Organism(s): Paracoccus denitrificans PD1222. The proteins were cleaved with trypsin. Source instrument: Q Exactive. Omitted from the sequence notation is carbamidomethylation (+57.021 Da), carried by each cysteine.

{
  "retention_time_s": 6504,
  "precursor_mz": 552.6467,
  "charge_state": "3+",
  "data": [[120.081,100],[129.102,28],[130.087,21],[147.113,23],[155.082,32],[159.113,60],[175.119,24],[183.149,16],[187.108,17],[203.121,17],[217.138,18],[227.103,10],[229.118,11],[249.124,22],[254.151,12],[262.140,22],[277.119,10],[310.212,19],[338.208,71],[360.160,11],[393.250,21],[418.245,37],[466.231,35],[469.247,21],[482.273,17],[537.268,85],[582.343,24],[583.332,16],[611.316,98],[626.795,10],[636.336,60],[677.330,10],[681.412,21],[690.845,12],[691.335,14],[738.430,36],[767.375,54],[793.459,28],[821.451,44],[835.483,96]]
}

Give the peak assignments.
120.081 [imm(F)], 175.119 [y(1)+], 254.151 [int(PGV)], 418.245 [y(7)++], 482.273 [b(4)+], 582.343 [y(4)+], 611.316 [b(5)+], 681.412 [y(5)+], 738.430 [y(6)+], 793.459 [a(7)+], 821.451 [b(7)+], 835.483 [y(7)+]

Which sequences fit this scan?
{"DRPLEPLPGVFIFR": 0.99}

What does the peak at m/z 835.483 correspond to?
The identity of the m/z 835.483 peak is y(7)+: the last 7 residues (PGVFIFR), charge 1+.

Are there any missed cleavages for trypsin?
Count: 0.

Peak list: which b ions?
b4, b5 and b7.